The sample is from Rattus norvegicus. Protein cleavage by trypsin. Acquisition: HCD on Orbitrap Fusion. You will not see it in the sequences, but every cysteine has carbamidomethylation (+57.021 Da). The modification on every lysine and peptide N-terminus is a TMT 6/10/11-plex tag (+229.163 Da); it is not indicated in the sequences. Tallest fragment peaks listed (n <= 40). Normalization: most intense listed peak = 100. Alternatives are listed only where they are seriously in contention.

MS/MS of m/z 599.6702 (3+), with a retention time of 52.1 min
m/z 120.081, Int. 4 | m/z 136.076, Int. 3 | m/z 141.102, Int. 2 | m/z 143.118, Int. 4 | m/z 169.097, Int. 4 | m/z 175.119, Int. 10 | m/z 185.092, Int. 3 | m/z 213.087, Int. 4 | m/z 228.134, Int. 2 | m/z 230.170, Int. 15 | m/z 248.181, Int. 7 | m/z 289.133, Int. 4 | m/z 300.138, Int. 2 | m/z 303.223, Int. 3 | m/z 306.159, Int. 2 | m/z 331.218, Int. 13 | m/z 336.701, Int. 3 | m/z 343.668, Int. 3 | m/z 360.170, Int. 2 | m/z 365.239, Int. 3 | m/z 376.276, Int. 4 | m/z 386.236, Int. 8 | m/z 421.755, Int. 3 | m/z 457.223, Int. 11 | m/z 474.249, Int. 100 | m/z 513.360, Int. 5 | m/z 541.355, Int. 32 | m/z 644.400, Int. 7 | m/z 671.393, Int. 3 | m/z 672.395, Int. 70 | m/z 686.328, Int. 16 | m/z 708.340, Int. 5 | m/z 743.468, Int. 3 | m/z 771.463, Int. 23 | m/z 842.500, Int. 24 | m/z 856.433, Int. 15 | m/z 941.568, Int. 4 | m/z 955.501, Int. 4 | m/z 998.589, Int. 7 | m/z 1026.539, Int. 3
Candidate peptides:
1) TPLMVAVGLPDPAMR: 99%
Calculated monoisotopic mass: 1795.9891 Da | Backbone bonds with an ion: 11 of 14 | Protein's organism: Rattus norvegicus
Marked peaks: 175.119 -> y(1), 306.159 -> y(2), 474.249 -> y(4), 686.328 -> y(6), 343.668 -> y(6)++, 856.433 -> y(8), 955.501 -> y(9), 1026.539 -> y(10), 331.218 -> b(1), 541.355 -> b(3), 672.395 -> b(4), 771.463 -> b(5), 842.500 -> b(6), 941.568 -> b(7), 998.589 -> b(8), 289.133 -> y(2)-NH3, 360.170 -> y(3)-NH3, 457.223 -> y(4)-NH3, 303.223 -> a(1), 513.360 -> a(3), 644.400 -> a(4), 743.468 -> a(5), 141.102 -> int. PA-CO, 169.097 -> int. PA, 185.092 -> int. PD-CO, 213.087 -> int. PD, 228.134 -> int. AVG, 300.138 -> int. PAM, 230.170 -> intact tag